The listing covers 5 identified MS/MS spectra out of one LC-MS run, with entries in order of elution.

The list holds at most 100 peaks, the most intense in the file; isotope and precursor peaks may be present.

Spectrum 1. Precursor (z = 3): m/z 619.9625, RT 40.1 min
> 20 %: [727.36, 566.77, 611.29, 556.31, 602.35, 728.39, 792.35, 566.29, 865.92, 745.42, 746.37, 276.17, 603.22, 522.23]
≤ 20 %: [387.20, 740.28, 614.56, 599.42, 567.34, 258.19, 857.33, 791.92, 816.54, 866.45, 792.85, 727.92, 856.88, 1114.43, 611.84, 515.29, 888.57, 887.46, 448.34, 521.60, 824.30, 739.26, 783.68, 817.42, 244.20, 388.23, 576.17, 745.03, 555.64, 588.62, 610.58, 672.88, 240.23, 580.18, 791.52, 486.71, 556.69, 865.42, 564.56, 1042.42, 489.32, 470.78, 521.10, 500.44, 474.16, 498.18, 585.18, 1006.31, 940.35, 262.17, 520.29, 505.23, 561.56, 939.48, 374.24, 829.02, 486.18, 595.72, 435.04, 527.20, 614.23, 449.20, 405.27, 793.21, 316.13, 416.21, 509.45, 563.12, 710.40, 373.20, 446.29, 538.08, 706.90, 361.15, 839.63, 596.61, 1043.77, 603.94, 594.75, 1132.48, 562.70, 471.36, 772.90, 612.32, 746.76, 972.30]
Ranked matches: {"KGEAEPDPFAAPKDEEK": "99%"}
Molecular formula: C81H124N20O30; Matched intensity: 29%; Backbone bonds with an ion: 10 of 16; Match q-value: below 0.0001
Annotated peaks: 258.19 [b5++ or y2-H2O], 276.17 [y2], 387.20 [y3-H2O], 405.27 [y3], 486.71 [b9++], 515.29 [b5], 520.29 [y4], 566.77 [y10++], 727.36 [b7 or b14++], 745.42 [y6], 792.35 [b15++], 816.54 [y7], 824.30 [b8], 865.42 [y16++], 887.46 [y8], 1042.42 [b10]

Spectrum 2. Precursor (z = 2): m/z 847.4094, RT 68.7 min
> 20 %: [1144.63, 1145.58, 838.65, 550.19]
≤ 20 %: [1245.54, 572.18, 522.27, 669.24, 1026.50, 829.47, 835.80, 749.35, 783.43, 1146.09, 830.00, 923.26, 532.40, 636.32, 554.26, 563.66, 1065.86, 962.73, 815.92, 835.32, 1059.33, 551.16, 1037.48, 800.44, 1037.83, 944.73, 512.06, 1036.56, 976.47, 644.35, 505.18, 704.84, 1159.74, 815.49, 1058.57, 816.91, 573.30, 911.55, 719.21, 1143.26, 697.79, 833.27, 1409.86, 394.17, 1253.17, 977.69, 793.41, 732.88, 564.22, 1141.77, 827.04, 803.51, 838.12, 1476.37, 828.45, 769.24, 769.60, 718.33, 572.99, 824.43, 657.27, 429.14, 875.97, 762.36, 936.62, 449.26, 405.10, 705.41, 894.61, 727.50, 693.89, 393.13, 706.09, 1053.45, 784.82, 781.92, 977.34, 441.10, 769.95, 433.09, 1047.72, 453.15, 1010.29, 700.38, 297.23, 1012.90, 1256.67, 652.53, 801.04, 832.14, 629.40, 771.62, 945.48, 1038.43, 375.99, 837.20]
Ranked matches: {"GVEYTPAQVIC[+57.0215]SNGAK": "99%"}
Molecular formula: C72H116N20O25S; Matched intensity: 39%; Backbone bonds with an ion: 5 of 15; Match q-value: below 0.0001
Annotated peaks: 449.26 [b4], 522.27 [a5], 532.40 [b5-H2O], 550.19 [b5], 551.16 [b5 iso1], 629.40 [b6-H2O], 636.32 [y6], 700.38 [b7-H2O], 718.33 [b7], 749.35 [y7], 828.45 [b8-H2O], 829.47 [b8-NH3], 838.65 [p-H2O++], 945.48 [b9], 976.47 [y9], 977.34 [y9 iso1], 1058.57 [b10], 1144.63 [y11], 1145.58 [y11 iso1], 1245.54 [y12]

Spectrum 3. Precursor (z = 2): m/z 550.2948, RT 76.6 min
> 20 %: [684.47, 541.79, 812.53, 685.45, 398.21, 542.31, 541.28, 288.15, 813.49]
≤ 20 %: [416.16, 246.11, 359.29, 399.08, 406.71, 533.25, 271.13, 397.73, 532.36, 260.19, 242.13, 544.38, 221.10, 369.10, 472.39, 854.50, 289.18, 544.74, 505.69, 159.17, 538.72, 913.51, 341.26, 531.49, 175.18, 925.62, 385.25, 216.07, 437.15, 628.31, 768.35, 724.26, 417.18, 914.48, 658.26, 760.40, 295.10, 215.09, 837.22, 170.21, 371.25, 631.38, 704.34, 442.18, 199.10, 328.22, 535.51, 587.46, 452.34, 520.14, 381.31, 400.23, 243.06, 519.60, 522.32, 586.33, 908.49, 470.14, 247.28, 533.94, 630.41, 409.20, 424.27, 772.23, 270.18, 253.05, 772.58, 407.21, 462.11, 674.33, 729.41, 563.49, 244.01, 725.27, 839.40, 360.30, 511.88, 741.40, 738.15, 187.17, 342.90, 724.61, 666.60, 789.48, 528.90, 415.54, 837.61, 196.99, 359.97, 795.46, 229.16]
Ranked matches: {"WTQPDLLAR": "99%"}
Molecular formula: C50H78N14O14; Matched intensity: 56%; Backbone bonds with an ion: 8 of 8; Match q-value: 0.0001
Annotated peaks: 175.18 [y1], 246.11 [y2], 260.19 [a2], 271.13 [b2-NH3], 288.15 [b2], 341.26 [y3-H2O], 359.29 [y3], 398.21 [b3-H2O], 406.71 [y7++], 416.16 [b3], 417.18 [b3 iso1], 472.39 [y4], 541.28 [p-H2O++], 587.46 [y5], 628.31 [b5], 684.47 [y6], 685.45 [y6 iso1], 812.53 [y7], 813.49 [y7 iso1], 854.50 [b7], 913.51 [y8], 914.48 [y8 iso1], 925.62 [b8]

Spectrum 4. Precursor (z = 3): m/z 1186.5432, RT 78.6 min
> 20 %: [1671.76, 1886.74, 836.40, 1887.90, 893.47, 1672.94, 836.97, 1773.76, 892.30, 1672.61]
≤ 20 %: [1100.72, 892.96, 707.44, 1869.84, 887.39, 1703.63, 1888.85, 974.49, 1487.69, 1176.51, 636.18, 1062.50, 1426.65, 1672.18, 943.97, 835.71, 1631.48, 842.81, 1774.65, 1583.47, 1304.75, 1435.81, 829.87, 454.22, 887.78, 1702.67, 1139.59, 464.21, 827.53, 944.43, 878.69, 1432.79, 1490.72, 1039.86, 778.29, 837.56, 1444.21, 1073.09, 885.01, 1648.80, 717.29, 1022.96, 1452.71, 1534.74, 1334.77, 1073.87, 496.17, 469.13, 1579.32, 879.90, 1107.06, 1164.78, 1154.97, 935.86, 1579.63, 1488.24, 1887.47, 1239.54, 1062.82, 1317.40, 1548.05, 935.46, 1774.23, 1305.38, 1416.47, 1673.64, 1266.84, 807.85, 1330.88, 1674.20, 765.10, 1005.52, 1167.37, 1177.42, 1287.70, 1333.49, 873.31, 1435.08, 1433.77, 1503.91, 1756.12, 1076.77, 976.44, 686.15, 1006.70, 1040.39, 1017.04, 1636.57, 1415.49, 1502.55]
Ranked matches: {"EEAAAISETENGDKDAAALPAAQQNGLGGAAGDAMSR": "99%"}
Molecular formula: C143H233N45O59S; Matched intensity: 44%; Backbone bonds with an ion: 19 of 36; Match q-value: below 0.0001
Annotated peaks: 454.22 [b5-H2O], 464.21 [y4], 636.18 [y6], 707.44 [y7], 778.29 [y8], 827.53 [y18-H2O++], 836.40 [y18++], 887.39 [b18++], 892.30 [y10], 892.96 [y19++], 943.97 [b19++], 1005.52 [y11], 1062.50 [y12], 1100.72 [y35+++], 1176.51 [y13], 1177.42 [y13 iso1], 1304.75 [y14], 1317.40 [b13], 1426.65 [b30++], 1432.79 [y15], 1433.77 [y15 iso1], 1452.71 [b31-H2O++], 1534.74 [y32-H2O++], 1579.32 [y33++], 1583.47 [b34++], 1631.48 [b16], 1648.80 [b35++], 1671.76 [y18], 1702.67 [b17], 1773.76 [b18], 1886.74 [b19]

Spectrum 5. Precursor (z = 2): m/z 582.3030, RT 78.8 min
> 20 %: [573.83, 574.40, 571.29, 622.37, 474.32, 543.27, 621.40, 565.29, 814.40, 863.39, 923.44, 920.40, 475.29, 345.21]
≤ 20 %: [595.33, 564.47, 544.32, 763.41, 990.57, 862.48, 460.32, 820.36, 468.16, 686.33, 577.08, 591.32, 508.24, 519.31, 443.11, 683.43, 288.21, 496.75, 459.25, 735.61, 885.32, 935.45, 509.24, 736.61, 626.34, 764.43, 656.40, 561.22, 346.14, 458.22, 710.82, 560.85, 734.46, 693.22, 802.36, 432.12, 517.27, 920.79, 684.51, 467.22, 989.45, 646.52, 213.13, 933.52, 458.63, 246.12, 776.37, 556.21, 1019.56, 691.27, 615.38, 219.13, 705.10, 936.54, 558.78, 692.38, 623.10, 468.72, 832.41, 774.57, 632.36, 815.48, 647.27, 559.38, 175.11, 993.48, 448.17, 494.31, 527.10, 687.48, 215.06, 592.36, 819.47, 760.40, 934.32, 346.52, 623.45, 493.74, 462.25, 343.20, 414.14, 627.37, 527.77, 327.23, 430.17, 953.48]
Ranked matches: {"ATEQLFEGLR": "99%"}
Molecular formula: C51H82N14O17; Matched intensity: 17%; Backbone bonds with an ion: 7 of 9; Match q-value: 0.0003
Annotated peaks: 175.11 [y1], 288.21 [y2], 327.23 [y3-H2O], 345.21 [y3], 430.17 [b4], 474.32 [y4], 543.27 [b5], 544.32 [b5 iso1], 621.40 [y5], 734.46 [y6], 802.36 [b7-NH3], 819.47 [b7], 862.48 [y7], 989.45 [b9]

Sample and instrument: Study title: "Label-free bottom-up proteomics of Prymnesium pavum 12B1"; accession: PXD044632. Sample source (organism): Prymnesium parvum. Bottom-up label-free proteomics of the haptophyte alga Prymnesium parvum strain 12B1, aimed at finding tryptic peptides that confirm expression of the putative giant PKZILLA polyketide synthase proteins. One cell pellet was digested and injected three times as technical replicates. Conditions of this sample: strain: 12B1; material: lyophilized cell pellet; extract: tryptic peptides (urea/SDS lysate). The protease here was trypsin. Measured on Orbitrap Fusion (CID). Low-resolution MS/MS; allow 0.5 m/z on fragment masses.